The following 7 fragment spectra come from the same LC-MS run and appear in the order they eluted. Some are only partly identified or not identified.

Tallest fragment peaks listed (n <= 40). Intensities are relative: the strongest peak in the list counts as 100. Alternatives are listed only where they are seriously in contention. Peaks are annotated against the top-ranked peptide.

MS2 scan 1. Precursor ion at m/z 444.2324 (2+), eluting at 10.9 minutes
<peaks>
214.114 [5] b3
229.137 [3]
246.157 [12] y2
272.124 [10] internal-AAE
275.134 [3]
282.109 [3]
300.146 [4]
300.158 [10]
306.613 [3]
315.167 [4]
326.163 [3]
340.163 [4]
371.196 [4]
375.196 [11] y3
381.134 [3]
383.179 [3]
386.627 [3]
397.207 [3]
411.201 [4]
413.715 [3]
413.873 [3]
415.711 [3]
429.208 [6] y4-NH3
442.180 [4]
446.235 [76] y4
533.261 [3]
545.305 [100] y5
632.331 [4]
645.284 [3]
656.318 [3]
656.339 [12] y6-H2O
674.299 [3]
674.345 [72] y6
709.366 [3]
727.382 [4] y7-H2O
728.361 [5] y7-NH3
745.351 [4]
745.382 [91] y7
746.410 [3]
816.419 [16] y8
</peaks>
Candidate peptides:
1. AAAEVAEAR 0.99
Mods: none
Calculated mass: 886.4508 Da
Precursor neutral mass: 886.450 Da

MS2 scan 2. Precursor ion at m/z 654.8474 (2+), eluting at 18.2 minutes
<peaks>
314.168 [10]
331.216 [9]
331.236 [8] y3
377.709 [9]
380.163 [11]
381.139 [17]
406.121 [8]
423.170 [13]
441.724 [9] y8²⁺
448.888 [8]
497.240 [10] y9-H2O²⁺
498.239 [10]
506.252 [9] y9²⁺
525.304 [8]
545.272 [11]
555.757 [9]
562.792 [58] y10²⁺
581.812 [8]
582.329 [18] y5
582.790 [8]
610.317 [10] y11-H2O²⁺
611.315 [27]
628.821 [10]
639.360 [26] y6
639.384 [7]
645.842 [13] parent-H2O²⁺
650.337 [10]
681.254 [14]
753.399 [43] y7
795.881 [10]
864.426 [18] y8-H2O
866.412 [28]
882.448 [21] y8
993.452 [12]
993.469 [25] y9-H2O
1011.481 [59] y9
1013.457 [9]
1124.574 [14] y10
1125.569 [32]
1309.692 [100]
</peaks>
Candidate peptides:
1. ALIEENGGH(+57.02)IAK 0.70
2. other 0.30
Precursor neutral mass: 1307.680 Da

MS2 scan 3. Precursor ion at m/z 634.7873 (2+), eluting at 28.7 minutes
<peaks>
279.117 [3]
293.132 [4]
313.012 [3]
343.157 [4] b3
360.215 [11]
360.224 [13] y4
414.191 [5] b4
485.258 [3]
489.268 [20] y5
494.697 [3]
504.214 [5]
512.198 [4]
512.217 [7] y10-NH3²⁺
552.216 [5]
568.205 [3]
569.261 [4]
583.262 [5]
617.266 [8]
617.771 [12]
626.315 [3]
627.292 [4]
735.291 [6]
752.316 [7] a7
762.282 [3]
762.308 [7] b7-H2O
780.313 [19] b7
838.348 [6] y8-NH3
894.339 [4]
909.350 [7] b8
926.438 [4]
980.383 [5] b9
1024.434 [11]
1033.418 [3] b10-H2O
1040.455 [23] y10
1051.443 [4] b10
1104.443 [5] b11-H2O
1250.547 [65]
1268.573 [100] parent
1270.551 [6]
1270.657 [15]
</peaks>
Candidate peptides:
1. DLNANDLEAAAK with an aluminium ion in place of three protons (+23.958 Da); the site is not settled 0.45
2. DLNANDIEAAAK with an aluminium ion in place of three protons (+23.958 Da); the site is not settled 0.45
The I/L forms fit the peaks equally well.
Precursor neutral mass: 1267.560 Da

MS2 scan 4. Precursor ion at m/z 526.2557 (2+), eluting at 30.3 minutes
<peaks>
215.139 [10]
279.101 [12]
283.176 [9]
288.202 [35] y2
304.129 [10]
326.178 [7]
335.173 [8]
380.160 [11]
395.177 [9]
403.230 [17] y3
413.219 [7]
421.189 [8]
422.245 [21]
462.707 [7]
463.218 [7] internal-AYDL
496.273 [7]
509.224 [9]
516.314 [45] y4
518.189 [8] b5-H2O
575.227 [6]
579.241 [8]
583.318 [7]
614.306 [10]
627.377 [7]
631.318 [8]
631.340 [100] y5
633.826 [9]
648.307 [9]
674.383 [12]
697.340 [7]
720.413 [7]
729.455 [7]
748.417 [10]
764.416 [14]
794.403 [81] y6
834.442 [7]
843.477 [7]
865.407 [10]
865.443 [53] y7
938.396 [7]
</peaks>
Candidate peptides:
1. ADAYDLDLR 0.99
Mods: none
Calculated mass: 1050.4982 Da
Precursor neutral mass: 1050.497 Da

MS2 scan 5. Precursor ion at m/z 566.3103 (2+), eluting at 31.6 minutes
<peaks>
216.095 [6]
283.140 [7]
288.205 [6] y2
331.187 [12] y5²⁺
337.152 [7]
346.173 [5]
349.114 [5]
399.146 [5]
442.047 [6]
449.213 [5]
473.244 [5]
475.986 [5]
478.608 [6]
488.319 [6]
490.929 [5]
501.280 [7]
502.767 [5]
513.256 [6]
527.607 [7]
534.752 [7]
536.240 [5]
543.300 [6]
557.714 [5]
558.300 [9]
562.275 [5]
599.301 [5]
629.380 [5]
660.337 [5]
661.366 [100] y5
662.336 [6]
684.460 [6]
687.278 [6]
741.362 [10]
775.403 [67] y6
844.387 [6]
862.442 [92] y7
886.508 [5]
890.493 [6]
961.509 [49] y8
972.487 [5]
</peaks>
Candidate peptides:
1. AVVSNPEFLR 0.99
Mods: none
Calculated mass: 1130.6084 Da
Precursor neutral mass: 1130.606 Da

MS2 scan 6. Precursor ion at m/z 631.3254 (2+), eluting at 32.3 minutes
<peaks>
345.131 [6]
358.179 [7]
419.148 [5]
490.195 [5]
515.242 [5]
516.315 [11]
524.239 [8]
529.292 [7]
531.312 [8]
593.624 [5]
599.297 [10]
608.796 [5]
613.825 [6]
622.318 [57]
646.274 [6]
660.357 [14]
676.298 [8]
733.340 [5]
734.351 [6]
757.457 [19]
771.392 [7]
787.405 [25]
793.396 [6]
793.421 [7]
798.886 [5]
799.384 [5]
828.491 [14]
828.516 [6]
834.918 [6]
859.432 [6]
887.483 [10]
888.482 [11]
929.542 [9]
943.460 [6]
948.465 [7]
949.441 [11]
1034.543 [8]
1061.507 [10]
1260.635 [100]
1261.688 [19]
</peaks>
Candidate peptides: unknown
Precursor neutral mass: 1260.636 Da

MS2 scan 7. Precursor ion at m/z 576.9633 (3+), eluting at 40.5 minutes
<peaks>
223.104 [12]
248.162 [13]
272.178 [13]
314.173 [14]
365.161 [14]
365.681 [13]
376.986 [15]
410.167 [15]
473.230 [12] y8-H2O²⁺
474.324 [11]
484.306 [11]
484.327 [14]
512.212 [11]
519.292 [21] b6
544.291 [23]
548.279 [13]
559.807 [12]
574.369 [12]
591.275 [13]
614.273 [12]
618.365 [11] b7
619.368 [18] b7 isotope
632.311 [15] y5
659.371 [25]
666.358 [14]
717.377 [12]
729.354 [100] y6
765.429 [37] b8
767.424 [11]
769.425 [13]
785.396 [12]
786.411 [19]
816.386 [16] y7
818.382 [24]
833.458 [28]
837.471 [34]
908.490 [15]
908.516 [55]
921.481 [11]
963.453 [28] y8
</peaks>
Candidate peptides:
1. VPPAPGVFFSPAQEER as its M+1 isotope 0.90
Mods: none
Calculated mass: 1726.8679 Da
Precursor neutral mass: 1727.868 Da (M+1 peak)

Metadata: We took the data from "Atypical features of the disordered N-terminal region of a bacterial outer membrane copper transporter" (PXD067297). Organism(s): Caulobacter vibrioides NA1000. The sample: strain: NA1000; medium: PYE. Proteins were cut into peptides with trypsin. Analysis was carried out on timsTOF Pro.